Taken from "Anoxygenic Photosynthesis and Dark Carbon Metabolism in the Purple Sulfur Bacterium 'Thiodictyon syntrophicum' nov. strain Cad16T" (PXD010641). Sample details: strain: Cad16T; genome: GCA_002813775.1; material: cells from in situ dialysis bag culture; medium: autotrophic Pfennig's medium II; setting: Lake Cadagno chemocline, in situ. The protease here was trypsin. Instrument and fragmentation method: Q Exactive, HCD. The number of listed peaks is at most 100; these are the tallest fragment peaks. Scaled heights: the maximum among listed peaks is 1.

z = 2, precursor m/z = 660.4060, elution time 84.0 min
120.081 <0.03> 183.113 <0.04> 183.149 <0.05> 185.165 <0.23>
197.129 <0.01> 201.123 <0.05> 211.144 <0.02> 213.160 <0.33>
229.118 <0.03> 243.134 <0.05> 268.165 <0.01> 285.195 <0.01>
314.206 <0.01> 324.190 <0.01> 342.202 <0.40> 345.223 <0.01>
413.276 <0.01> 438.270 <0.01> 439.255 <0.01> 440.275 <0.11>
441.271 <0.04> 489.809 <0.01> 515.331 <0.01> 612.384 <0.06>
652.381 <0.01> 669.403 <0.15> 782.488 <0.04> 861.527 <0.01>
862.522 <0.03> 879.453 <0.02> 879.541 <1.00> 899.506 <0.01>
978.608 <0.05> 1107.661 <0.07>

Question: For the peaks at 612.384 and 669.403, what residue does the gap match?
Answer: Here the gap is 57.019, a match for glycine (G) with its residue mass of 57.021.

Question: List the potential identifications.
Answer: VLEVPIGPGLLGR
Probability: 0.99
Runners-up: none close

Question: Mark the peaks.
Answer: 345.22 (y(3)); 515.33 (y(5)); 612.38 (y(6)); 669.40 (y(7)); 782.49 (y(8)); 879.54 (y(9)); 440.28 (y(9)(2+)); 978.61 (y(10)); 489.81 (y(10)(2+)); 1107.66 (y(11)); 213.16 (b(2)); 342.20 (b(3)); 441.27 (b(4)); 652.38 (y(7)-NH3); 862.52 (y(9)-NH3); 324.19 (b(3)-H2O); 185.17 (a(2)); 314.21 (a(3)); 413.28 (a(4)); 183.15 (int. PI-CO); 197.13 (int. VP); 201.12 (int. EV-CO); 211.14 (int. PI); 229.12 (int. EV); 243.13 (int. LE); 268.17 (int. PIG); 438.27 (int. PGLLG); 439.26 (int. LEVP)